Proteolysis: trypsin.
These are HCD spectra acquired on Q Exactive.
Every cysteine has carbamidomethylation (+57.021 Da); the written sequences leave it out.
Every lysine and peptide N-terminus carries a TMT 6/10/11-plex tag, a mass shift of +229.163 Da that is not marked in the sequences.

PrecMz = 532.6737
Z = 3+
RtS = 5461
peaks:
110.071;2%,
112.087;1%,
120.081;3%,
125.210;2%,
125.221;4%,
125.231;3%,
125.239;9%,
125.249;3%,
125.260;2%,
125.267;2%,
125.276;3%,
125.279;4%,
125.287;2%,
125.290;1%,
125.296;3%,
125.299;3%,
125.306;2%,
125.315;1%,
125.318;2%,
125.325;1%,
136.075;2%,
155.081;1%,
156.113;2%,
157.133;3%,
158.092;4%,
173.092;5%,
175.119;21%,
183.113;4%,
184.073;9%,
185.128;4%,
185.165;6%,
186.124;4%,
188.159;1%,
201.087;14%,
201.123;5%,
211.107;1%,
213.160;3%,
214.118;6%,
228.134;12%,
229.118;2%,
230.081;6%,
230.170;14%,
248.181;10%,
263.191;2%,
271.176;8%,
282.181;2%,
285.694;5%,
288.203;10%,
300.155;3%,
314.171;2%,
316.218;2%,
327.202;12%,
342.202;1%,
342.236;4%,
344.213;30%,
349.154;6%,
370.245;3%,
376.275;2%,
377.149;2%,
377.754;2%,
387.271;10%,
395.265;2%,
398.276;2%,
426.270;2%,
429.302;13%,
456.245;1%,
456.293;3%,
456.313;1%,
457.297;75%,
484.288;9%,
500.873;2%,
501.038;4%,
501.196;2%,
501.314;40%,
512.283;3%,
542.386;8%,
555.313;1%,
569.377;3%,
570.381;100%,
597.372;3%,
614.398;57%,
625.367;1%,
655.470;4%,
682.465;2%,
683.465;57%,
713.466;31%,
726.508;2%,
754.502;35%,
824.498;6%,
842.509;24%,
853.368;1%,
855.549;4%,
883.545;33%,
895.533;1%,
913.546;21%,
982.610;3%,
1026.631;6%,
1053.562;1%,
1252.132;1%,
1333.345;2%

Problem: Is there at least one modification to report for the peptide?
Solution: No modifications to list.

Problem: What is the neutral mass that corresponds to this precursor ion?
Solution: Multiplying (m/z − 1.00728) by 3 gives a neutral mass of 1594.999 Da.

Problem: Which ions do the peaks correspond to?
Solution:
175.119: y1
288.203: y2
387.271: y3
501.314: y4
614.398: y5
713.466: y6
842.509: y7
913.546: y8
1026.631: y9
344.213: b1
457.297: b2
570.381: b3
683.465: b4
754.502: b5
883.545: b6
982.610: b7
158.092: y1-NH3
271.176: y2-NH3
370.245: y3-NH3
484.288: y4-NH3
597.372: y5-NH3
824.498: y7-H2O
895.533: y8-H2O
316.218: a1
429.302: a2
542.386: a3
655.470: a4
726.508: a5
855.549: a6
157.133: int(LA-CO)
173.092: int(AE-CO)
185.128: int(LA)
185.165: int(VL-CO)
186.124: int(NV-CO)
201.087: int(AE)
201.123: int(EV-CO)
211.107: int(EV-H2O)
213.160: int(VL)
214.118: int(NV)
228.134: int(LN)
229.118: int(EV)
300.155: int(AEV)
314.171: int(LAE)
327.202: int(VLN)
342.202: int(EVL)
426.270: int(VLNV)
456.245: int(EVLN)
112.087: R-NH3 immonium
230.170: intact tag

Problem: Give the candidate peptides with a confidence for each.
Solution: NLLLAEVLNVIR
Confidence in the match: very high, 99%